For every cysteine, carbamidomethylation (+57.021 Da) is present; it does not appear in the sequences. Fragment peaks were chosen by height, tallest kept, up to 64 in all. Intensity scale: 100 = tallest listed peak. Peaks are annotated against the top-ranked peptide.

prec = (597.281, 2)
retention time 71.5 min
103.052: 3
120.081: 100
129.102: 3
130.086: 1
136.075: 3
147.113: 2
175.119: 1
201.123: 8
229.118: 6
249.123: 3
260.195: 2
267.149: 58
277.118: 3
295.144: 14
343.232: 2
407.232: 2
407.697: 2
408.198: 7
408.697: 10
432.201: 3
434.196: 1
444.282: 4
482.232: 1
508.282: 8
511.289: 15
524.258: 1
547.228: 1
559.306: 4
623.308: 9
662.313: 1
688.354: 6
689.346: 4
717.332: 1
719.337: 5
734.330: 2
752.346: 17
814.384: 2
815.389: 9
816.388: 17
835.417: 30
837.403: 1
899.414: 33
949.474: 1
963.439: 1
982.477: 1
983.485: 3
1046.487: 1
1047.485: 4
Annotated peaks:
  120.081 F immonium
  267.149 a(2)
  899.414 y(7)
  835.417 y(7)-CH4SO
  752.346 y(6)
  295.144 b(2)
  623.308 y(5)
  508.282 y(4)
  688.354 y(6)-CH4SO
  444.282 y(4)-CH4SO
  559.306 y(5)-CH4SO
  249.123 int(FE-CO)
  129.102 y(1)-H2O
  277.118 int(FE)
  260.195 y(2)
  407.232 y(3)
  147.113 y(1)
  734.330 y(6)-H2O
  343.232 y(3)-CH4SO
  1046.487 y(8)
  130.086 y(1)-NH3
Interpretation: FFFEDTM[+15.9949]LK
Match confidence: confident, 99%
Intensity explained: 73%
Protein's organism: Drosophila melanogaster

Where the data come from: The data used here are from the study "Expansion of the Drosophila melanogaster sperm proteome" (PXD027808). Sample from Drosophila melanogaster. Experimental condition: strain: w1118; material: sperm from seminal vesicles; time: 7 days old; medium: cornmeal medium. The digesting enzyme was trypsin. Mass spectrometer: Q Exactive.